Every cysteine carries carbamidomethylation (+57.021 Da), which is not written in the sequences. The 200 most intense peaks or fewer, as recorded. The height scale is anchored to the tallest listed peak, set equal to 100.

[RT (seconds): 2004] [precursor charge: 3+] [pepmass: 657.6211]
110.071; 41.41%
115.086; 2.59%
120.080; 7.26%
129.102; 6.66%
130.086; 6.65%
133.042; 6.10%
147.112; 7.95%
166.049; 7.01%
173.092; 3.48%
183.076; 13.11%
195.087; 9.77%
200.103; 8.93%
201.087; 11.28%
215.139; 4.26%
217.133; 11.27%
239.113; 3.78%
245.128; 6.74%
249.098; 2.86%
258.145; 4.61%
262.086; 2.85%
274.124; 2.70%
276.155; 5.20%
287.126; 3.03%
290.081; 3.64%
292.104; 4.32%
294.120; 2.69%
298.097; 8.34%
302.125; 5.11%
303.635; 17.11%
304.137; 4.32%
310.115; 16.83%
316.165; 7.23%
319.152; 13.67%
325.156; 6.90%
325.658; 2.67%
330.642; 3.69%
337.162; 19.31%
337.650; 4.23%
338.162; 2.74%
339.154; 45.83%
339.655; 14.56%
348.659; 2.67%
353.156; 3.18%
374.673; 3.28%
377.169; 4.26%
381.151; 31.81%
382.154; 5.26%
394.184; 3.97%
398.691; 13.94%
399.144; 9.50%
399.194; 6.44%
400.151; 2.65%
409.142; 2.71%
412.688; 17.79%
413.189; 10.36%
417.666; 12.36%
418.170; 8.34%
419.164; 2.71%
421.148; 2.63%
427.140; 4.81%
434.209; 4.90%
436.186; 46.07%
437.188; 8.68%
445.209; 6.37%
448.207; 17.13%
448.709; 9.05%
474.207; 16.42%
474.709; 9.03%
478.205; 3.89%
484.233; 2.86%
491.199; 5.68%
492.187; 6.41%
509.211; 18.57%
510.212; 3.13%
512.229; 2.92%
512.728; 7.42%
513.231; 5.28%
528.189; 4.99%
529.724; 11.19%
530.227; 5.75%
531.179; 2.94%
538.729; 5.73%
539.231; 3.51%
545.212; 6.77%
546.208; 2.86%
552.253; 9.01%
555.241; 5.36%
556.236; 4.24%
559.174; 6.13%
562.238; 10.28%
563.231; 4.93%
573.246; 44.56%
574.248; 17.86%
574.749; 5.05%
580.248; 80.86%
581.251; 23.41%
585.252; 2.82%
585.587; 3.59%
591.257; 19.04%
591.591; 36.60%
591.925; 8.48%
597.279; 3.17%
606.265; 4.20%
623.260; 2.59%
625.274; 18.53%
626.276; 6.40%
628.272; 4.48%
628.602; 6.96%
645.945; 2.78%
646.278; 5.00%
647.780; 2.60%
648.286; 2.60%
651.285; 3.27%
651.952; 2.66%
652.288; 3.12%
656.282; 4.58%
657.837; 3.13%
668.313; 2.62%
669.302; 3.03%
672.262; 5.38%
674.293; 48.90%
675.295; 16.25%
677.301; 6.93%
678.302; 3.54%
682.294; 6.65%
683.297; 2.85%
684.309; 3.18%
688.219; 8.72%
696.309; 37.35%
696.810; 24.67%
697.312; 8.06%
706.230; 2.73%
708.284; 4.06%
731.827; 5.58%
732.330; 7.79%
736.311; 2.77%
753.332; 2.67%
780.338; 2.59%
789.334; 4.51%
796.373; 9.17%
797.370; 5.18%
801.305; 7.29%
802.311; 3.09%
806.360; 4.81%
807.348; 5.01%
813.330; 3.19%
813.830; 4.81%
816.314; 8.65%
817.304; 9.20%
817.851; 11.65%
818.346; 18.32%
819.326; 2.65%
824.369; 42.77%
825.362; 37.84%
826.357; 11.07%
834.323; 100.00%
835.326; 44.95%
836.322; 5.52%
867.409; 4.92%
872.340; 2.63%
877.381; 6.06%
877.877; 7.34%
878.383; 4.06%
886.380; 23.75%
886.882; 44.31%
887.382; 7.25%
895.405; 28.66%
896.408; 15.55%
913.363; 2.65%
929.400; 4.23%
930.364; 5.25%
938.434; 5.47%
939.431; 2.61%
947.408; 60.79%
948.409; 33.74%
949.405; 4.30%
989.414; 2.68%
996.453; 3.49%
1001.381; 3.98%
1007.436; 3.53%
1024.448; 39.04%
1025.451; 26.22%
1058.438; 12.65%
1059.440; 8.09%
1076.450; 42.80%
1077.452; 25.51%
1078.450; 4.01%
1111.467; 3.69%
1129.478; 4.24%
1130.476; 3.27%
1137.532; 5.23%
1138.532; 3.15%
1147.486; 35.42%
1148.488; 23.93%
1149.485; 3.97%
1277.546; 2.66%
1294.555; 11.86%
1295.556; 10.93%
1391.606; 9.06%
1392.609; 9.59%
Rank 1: AQHGDAPFAELCTHCEK (confidence 99%)
Calculated monoisotopic mass: 1969.8411 Da
Share of listed intensity explained: 83%
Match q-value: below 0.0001
Order not fixed by the main ion series: A1-Q2
Labelled peaks: 147.112 y1, 276.155 y2, 436.186 y3, 573.246 y4, 287.126 y4++, 674.293 y5, 337.650 y5++, 834.323 y6, 417.666 y6++, 947.408 y7, 474.207 y7++, 1076.450 y8, 538.729 y8++, 1147.486 y9, 1294.555 y10, 647.780 y10++, 1391.606 y11, 696.309 y11++, 731.827 y12++, 789.334 y13++, 817.851 y14++, 886.380 y15++, 591.257 y15+++, 200.103 b2, 337.162 b3, 394.184 b4, 509.211 b5, 580.248 b6, 677.301 b7, 339.154 b7++, 824.369 b8, 412.688 b8++, 895.405 b9, 448.207 b9++, 1024.448 b10, 512.728 b10++, 1137.532 b11, 129.102 y1-H2O, 130.086 y1-NH3, 258.145 y2-H2O, 419.164 y3-NH3, 816.314 y6-H2O, 817.304 y6-NH3, 929.400 y7-H2O, 1058.438 y8-H2O, 529.724 y8-H2O++, 1129.478 y9-H2O, 780.338 y13-H2O++, 183.076 b2-NH3, 319.152 b3-H2O, 491.199 b5-H2O, 492.187 b5-NH3, 562.238 b6-H2O, 330.642 b7-NH3++, 806.360 b8-H2O, 807.348 b8-NH3, 552.253 a6, 796.373 a8, 867.409 a9, 996.453 a10, 651.952 parent-NH3+++, 173.092 int AE-CO, 195.087 int HG, 201.087 int AE, 217.133 int PF-CO, 239.113 int TH, 245.128 int PF, 262.086 int CT, 274.124 int LC, 290.081 int CE, 298.097 int HC, 310.115 int HGD, 316.165 int APF, 381.151 int HGDA, 399.144 int CTH, 427.140 int HCE, 445.209 int PFAE, 512.229 int LCTH, 528.189 int THCE, 559.174 int CTHC, 110.071 Imm-H, 120.080 Imm-F, 133.042 Imm-C(cam), 338.162 b3 M+1, 339.655 b7++ M+1, 382.154 int HGDA M+1, 400.151 int CTH M+1, 413.189 b8++ M+1, 418.170 y6++ M+1, 437.188 y3 M+1, 448.709 b9++ M+1, 474.709 y7++ M+1, 510.212 b5 M+1, 513.231 b10++ M+1, 530.227 y8-H2O++ M+1, 539.231 y8++ M+1, 574.248 y4 M+1, 581.251 b6 M+1, 591.591 y15+++ M+1, 591.925 y15+++ M+2, 648.286 y10++ M+1, 652.288 parent-NH3+++ M+1, 675.295 y5 M+1, 678.302 b7 M+1, 696.810 y11++ M+1, 697.312 y11++ M+2, 732.330 y12++ M+1, 797.370 a8 M+1, 818.346 y14++ M+1, 835.326 y6 M+1, 836.322 y6 M+2, 886.882 y15++ M+1, 887.382 y15++ M+2, 896.408 b9 M+1, 948.409 y7 M+1, 949.405 y7 M+2, 1025.451 b10 M+1, 1059.440 y8-H2O M+1, 1077.452 y8 M+1, 1078.450 y8 M+2, 1130.476 y9-H2O M+1, 1138.532 b11 M+1, 1148.488 y9 M+1, 1149.485 y9 M+2, 1295.556 y10 M+1, 1392.609 y11 M+1

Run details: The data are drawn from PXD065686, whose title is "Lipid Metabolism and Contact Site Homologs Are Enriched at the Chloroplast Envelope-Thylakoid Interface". Biological source: Lathyrus oleraceus. Sample details: material: chloroplast membrane fraction; extract: sucrose gradient membrane fraction, in-gel tryptic digest. The enzyme used for digestion was trypsin. Tandem mass spectra were obtained on Orbitrap Eclipse.